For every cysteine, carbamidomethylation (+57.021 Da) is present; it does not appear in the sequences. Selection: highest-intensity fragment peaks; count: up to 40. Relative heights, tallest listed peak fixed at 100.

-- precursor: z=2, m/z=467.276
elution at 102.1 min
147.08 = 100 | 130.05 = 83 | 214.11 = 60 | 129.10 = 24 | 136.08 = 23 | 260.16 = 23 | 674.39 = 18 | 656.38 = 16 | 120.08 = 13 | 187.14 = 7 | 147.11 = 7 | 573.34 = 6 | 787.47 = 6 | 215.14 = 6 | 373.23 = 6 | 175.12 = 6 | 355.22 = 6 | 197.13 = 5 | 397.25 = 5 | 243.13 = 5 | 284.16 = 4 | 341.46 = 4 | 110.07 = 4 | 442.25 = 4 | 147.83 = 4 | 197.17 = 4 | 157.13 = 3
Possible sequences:
- KMLSLTLQ (0.99)
Modified residues: none
Elemental formula: C41H76N10O12S
Matched intensity: 64%
Bond coverage: 4 of 7
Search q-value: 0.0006
Protein match: Aconitate hydratase B (acnB, B9L6J0)
Residues whose order the peaks leave open: K1-L3, S4-L5
Identified fragments: {"y1-NH3": 130.05, "y1": 147.08, "int LT-CO": 187.14, "int LT-H2O": 197.13, "int LT": 215.14, "y2-NH3": 243.13, "y2": 260.16, "b3-H2O": 355.22, "b3": 373.23, "b4-H2O": 442.25, "b5": 573.34, "b6-H2O": 656.38, "b6": 674.39, "b7": 787.47}

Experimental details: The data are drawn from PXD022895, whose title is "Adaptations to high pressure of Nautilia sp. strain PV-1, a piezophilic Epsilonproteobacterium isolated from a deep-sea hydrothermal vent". Material from Nautilia sp. PV-1 was analysed. Cells lysed in Laemmli buffer with sonication and urea, SDS-PAGE gel bands trypsin-digested, peptides desalted on a precolumn and separated on a 75 µm nano column; label-free spectral counting on Q Exactive HF with nanoelectrospray. Recorded for this sample: strain: PV-1; material: cells; genome: NZ_CP026530. The protease used was trypsin. Instrument of acquisition: Q Exactive HF.